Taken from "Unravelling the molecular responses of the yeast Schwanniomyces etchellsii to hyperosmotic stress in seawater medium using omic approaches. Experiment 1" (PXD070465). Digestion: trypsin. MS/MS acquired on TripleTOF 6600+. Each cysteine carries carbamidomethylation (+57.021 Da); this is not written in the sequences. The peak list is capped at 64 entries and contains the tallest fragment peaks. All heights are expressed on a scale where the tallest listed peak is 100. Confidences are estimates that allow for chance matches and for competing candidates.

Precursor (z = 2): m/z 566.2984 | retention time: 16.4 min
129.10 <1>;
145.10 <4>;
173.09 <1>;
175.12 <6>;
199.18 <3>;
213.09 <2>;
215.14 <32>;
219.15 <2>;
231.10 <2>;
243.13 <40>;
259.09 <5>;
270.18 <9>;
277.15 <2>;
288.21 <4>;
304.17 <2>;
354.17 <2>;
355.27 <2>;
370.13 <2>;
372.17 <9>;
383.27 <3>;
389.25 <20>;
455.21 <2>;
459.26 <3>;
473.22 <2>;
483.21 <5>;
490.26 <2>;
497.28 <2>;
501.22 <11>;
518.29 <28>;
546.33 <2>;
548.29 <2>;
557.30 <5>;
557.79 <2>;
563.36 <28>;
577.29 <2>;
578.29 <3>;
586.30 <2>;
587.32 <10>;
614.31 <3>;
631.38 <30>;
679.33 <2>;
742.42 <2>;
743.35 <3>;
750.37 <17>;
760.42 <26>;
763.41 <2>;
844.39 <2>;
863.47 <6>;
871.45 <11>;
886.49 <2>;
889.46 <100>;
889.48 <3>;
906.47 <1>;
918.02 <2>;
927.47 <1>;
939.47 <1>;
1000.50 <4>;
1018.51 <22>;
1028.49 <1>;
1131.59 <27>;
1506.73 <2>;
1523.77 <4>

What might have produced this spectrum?
#1 LEEEITELR (0.95)

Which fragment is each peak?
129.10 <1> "?";
145.10 <4> "?";
173.09 <1> "?";
175.12 <6> "y1";
199.18 <3> "?";
213.09 <2> "int. TE-H2O";
215.14 <32> "a2";
219.15 <2> "?";
231.10 <2> "int. TE";
243.13 <40> "b2";
259.09 <5> "?";
270.18 <9> "?";
277.15 <2> "?";
288.21 <4> "y2";
304.17 <2> "?";
354.17 <2> "b3-H2O";
355.27 <2> "?";
370.13 <2> "?";
372.17 <9> "b3";
383.27 <3> "?";
389.25 <20> "?";
455.21 <2> "?";
459.26 <3> "?";
473.22 <2> "a4";
483.21 <5> "b4-H2O";
490.26 <2> "?";
497.28 <2> "?";
501.22 <11> "b4";
518.29 <28> "y4";
546.33 <2> "?";
548.29 <2> "?";
557.30 <5> "parent-H2O++";
557.79 <2> "parent-NH3++";
563.36 <28> "?";
577.29 <2> "?";
578.29 <3> "?";
586.30 <2> "?";
587.32 <10> "?";
614.31 <3> "b5";
631.38 <30> "y5";
679.33 <2> "?";
742.42 <2> "y6-H2O";
743.35 <3> "?";
750.37 <17> "?";
760.42 <26> "y6";
763.41 <2> "?";
844.39 <2> "b7";
863.47 <6> "?";
871.45 <11> "y7-H2O";
886.49 <2> "?";
889.46 <100> "y7";
889.48 <3> "?";
906.47 <1> "?";
918.02 <2> "?";
927.47 <1> "?";
939.47 <1> "b8-H2O";
1000.50 <4> "y8-H2O";
1018.51 <22> "y8";
1028.49 <1> "?";
1131.59 <27> "parent";
1506.73 <2> "?";
1523.77 <4> "?"

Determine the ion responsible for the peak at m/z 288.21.
The ion at m/z 288.21 is y2, corresponding to the last 2 residues (LR), charge 1+.